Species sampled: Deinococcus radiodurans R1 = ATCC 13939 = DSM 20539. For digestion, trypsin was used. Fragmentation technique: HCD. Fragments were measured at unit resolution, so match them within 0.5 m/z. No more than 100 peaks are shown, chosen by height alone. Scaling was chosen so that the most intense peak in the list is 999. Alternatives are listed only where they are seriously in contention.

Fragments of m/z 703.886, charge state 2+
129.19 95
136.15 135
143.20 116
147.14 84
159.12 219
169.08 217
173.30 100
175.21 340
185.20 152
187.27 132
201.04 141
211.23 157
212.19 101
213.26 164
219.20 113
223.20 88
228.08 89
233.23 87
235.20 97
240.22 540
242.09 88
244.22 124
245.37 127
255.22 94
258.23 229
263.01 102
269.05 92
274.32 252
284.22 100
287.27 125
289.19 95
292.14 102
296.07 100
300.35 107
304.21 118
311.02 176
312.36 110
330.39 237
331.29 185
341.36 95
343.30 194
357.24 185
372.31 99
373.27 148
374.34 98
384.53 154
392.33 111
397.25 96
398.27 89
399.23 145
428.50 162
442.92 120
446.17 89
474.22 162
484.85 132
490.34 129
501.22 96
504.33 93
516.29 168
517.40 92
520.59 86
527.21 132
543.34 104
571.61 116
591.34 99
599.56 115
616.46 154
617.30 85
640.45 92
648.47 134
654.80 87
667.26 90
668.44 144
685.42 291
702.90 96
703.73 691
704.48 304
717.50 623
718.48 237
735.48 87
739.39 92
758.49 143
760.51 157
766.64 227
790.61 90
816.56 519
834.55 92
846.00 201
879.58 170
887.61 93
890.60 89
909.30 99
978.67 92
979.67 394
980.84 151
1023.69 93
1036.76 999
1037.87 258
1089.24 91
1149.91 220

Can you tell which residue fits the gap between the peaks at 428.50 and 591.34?
Between the peaks lies a gap of 162.84, matching tyrosine (Y), for which the residue mass is 163.06.

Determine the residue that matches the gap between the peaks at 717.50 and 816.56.
It works out to 99.06, which fits valine (V) (residue mass 99.07).

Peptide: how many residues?
It contains 13 residues.

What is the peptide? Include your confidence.
VSALGYVTINDVR, secure, 99%

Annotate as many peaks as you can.
y1 (175.21), y2 (274.32), y5 (616.46), y6 (717.50), y7 (816.56), y8 (979.67), y9 (1036.76), b2 (187.27), b3 (258.23), b5 (428.50), b6 (591.34), y3-NH3 (372.31), b3-H2O (240.22), a4 (343.30), imm(Y) (136.15), y6 13C (718.48), y8 13C (980.84), y9 13C (1037.87)

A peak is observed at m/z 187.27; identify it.
The ion b2 accounts for m/z 187.27: the first 2 residues (VS), charge 1+.